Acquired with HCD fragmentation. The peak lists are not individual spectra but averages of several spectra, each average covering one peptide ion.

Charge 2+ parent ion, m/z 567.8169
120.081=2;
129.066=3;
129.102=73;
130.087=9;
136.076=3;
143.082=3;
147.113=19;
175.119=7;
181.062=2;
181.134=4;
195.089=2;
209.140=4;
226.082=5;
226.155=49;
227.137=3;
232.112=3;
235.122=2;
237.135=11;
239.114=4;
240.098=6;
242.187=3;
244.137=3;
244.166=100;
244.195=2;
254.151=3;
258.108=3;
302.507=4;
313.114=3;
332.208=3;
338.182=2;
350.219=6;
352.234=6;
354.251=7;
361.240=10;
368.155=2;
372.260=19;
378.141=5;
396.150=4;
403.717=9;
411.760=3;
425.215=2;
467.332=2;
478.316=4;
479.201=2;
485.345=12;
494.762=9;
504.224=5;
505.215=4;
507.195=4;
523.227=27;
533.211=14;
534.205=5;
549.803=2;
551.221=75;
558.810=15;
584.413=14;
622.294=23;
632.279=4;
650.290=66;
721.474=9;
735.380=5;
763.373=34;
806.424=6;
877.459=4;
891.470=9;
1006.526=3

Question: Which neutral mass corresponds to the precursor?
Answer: The value is 1133.619 Da, the product of (m/z − 1.00728) and 2.

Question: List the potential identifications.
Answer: Q(-17.03)NSTHVIKPK
Posterior probability: 99%
Not ruled out: none

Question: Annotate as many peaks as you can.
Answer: y1-H2O = 129.102 | y1-NH3 = 130.087 | y1 = 147.113 | internal-HV-CO = 209.140 | b2 = 226.082 | y2-H2O = 226.155 | y2-NH3 = 227.137 | internal-HV = 237.135 | internal-TH = 239.114 | internal-IK = 242.187 | y2 = 244.166 | b3 = 313.114 | internal-THV = 338.182 | internal-HVI = 350.219 | y3-H2O = 354.251 | y6++ = 361.240 | y3 = 372.260 | b4-H2O = 396.150 | y7++ = 411.760 | internal-STHV = 425.215 | y4-H2O = 467.332 | internal-HVIK = 478.316 | y4 = 485.345 | b9++ = 494.762 | a5 = 523.227 | b5-H2O = 533.211 | b5 = 551.221 | precursor-H2O++ = 558.810 | y5 = 584.413 | a6 = 622.294 | b6-H2O = 632.279 | b6 = 650.290 | y6 = 721.474 | a7 = 735.380 | b7 = 763.373 | b8 = 891.470